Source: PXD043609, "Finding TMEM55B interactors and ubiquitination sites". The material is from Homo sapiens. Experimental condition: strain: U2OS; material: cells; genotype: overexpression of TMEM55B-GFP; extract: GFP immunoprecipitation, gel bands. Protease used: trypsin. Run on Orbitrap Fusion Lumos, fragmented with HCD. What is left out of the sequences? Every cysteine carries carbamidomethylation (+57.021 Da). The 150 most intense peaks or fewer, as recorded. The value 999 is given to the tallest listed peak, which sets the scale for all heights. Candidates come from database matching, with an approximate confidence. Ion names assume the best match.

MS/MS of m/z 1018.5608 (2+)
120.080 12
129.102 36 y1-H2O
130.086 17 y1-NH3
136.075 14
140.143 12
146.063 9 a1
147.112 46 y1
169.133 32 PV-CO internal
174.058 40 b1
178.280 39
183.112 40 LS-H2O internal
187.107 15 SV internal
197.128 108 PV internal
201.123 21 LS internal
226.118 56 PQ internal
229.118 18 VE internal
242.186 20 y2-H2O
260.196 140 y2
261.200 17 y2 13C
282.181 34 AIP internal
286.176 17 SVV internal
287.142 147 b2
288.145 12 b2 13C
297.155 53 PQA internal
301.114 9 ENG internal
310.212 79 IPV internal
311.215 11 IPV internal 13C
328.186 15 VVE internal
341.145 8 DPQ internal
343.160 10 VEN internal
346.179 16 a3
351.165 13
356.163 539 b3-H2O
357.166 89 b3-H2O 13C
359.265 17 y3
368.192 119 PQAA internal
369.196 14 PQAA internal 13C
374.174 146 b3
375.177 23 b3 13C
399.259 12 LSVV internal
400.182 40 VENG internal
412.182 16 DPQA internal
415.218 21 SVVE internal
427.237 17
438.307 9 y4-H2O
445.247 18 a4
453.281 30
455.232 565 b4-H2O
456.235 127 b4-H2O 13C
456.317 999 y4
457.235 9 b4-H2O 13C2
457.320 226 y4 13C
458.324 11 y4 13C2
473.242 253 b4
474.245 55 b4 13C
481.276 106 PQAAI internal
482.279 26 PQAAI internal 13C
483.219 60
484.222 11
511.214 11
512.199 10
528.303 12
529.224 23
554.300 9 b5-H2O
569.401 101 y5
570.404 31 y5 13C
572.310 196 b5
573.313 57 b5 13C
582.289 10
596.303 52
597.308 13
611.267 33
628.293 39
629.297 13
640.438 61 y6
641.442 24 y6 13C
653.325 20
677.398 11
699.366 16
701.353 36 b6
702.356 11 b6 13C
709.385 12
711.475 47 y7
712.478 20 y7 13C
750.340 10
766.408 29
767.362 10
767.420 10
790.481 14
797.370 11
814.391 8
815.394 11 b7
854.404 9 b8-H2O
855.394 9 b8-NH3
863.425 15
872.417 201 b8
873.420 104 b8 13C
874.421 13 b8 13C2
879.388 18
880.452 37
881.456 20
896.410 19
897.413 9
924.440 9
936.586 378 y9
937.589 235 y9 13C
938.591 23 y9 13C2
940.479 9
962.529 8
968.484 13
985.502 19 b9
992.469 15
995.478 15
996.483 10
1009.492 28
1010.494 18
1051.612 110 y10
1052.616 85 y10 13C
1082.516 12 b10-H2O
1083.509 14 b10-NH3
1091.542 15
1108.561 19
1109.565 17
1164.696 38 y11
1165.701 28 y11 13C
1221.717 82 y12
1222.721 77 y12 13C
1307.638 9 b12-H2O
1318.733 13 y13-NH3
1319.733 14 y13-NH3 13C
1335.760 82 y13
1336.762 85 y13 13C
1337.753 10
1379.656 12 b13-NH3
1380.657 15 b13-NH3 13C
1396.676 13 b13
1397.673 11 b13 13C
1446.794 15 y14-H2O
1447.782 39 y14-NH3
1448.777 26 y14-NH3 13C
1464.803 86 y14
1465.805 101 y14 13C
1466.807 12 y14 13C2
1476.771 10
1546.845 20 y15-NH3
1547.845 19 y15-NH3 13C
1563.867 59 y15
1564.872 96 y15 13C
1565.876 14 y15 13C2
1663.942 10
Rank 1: (+42.01)-MLSVVENGLDPQAAIPVIK, 0.99
Modified residues: acetylation on the N-terminus
Calculated monoisotopic mass: 2035.1024 Da
Precursor error: +2.3 ppm
Backbone bonds with an ion: 17 of 18
Taxon: Homo sapiens
Observed mass: 2035.107 Da